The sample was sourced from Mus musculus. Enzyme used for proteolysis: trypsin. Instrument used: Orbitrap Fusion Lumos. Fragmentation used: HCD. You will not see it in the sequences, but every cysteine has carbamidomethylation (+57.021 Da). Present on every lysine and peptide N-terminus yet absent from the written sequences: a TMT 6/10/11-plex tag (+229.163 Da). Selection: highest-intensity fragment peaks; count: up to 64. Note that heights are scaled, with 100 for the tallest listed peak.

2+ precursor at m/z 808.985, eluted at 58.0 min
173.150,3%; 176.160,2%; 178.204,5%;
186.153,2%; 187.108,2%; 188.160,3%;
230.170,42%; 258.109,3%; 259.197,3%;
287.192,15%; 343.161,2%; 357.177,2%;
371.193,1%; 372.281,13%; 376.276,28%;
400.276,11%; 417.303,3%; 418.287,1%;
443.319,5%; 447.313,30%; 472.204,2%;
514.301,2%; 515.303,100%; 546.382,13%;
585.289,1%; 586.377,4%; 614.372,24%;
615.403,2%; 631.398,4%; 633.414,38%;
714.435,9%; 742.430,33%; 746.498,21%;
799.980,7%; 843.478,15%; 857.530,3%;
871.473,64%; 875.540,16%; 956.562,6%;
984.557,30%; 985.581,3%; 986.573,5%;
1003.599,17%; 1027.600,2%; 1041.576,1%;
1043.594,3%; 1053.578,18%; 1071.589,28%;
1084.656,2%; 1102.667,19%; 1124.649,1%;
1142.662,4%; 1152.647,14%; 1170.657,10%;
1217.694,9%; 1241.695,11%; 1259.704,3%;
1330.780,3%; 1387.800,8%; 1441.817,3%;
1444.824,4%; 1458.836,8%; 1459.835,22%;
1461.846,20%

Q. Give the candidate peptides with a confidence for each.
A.
1. GLDVQEISVAK	99%

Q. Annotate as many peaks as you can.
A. 376.276: y1; 447.313: y2; 546.382: y3; 633.414: y4; 746.498: y5; 875.540: y6; 1003.599: y7; 1102.667: y8; 1217.694: y9; 1330.780: y10; 287.192: b1; 400.276: b2; 515.303: b3; 614.372: b4; 742.430: b5; 871.473: b6; 984.557: b7; 1071.589: b8; 1170.657: b9; 1241.695: b10; 615.403: y4-H2O; 857.530: y6-H2O; 985.581: y7-H2O; 986.573: y7-NH3; 1084.656: y8-H2O; 1053.578: b8-H2O; 1152.647: b9-H2O; 259.197: a1; 372.281: a2; 586.377: a4; 714.435: a5; 843.478: a6; 956.562: a7; 1043.594: a8; 1142.662: a9; 799.980: parent-H2O++; 187.108: internal SV; 258.109: internal QE; 343.161: internal DVQ; 357.177: internal VQE; 371.193: internal QEI; 472.204: internal DVQE; 230.170: whole tag

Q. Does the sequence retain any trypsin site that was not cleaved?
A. Missed cleavages: none.